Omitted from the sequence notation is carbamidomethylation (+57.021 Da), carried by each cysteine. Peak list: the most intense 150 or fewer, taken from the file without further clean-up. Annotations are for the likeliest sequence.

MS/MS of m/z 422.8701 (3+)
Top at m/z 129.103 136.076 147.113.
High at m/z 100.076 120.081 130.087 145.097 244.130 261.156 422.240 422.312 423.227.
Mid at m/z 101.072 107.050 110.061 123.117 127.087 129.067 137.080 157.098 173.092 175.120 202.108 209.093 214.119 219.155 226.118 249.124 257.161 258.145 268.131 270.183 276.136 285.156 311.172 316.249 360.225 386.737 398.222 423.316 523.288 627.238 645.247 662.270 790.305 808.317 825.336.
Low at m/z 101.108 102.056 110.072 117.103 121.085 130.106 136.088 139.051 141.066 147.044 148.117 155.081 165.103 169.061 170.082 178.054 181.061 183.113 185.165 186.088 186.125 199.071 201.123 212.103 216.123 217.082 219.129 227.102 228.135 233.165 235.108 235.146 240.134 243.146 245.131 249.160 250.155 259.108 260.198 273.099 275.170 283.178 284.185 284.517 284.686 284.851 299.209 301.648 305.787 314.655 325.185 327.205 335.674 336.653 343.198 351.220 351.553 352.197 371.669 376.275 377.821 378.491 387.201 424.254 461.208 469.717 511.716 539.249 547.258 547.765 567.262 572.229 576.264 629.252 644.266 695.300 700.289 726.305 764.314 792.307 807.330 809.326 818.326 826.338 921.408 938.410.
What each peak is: 136.076 immonium Y, 129.103 y1-H2O, 147.113 y1, 130.087 y1-NH3, 261.156 y2, 145.097 a2, 244.130 y2-NH3, 214.119 int. VN, 173.092 b2, 662.270 y5, 825.336 y6, 157.098 int. GV, 360.225 y3, 645.247 y5-NH3, 808.317 y6-NH3, 523.288 y4, 137.080 immonium Y 13C, 258.145 int. TGV, 270.183 int. GVL, 311.172 b4-H2O, 240.134 int. TGV-H2O, 155.081 b2-H2O, 243.146 y2-H2O, 212.103 b3-H2O, 547.765 y9^2+, 101.108 immonium K, 807.330 y6-H2O, 343.198 y3-NH3, 826.338 y6 13C, 148.117 y1 13C, 644.266 y5-H2O, 726.305 b7-H2O, 186.125 int. VN-CO, 539.249 y9-NH3^2+, 469.717 y7^2+, 809.326 y6-NH3 13C, 130.106 y1-H2O 13C, 245.131 y2-NH3 13C
Peptide call: ATGVLYDYVNK with an aluminium ion in place of three protons (+23.958 Da) (unlocalised)
Confidence in the match: probable, 90%
Protein match: Apolipoprotein B-100 (APOB, P04114)
Residues: 4077-4087
Taxon: Homo sapiens
Measured neutral mass: 1265.588 Da

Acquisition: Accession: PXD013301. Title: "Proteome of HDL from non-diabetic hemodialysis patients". Material from Homo sapiens was analysed. The sample: material: HDL from plasma; clinical group: hemodialysis, non-diabetic. Enzyme: trypsin. The mass spectrometer used for acquisition was Q Exactive.